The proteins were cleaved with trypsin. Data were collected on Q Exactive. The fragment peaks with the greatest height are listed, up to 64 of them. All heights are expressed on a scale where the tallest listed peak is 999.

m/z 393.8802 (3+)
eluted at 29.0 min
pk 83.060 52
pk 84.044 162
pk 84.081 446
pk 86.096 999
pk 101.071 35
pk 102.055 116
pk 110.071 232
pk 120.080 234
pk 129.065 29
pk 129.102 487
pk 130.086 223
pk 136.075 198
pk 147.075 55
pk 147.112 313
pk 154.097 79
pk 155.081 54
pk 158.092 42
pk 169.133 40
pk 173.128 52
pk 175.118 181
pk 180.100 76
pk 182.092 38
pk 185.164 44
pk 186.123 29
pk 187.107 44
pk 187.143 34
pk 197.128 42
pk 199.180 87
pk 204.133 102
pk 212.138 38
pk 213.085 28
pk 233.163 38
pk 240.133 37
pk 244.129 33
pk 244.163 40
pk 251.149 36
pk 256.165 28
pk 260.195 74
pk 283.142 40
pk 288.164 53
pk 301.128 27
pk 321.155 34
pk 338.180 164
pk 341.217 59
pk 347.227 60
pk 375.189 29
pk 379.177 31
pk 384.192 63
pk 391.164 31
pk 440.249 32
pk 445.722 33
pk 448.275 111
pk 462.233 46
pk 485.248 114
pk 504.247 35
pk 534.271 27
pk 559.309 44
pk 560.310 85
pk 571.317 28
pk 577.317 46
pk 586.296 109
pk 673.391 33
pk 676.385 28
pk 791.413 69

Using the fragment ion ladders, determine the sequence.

Precursor (3+) at m/z 393.8802: neutral mass 1178.619 Da.

With water plus a proton (19.018) as the starting point, the y ladder from the C-terminus reads:
y1 147.112: +128.094 = K
y2 260.195: +113.083 = L/I
y3 347.227: +87.032 = S
y4 448.275: +101.048 = T
y5 577.317: +129.042 = E
y6 676.385: +99.068 = V
y7 791.413: +115.028 = D
Interval from the last y ion to the full peptide (MH+): 388.21 = residues not identified by this step

Putting the steps together: [388.21]DVETSLK. This is not a full sequence. Mass does not tell L from I, so L stands for either.

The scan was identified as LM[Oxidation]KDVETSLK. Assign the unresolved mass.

388.21 Da is LM[Oxidation]K, whose residues add up to 388.214.
Total: 1178.622 Da calculated, 1178.619 Da from the precursor.

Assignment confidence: near certain
Peak identities:
y1 147.11
y2 260.20
y3 347.23
y4 448.28
y5 577.32
y6 676.39
y7 791.41
b4 504.25
y1-H2O 129.10
y1-NH3 130.09
y5-H2O 559.31
b2-CH4SO 197.13
b4-CH4SO 440.25
internal-M[Oxidation]KD 391.16
immonium E-H2O 84.04
immonium K-NH3 84.08
immonium L/I 86.10
immonium E 102.06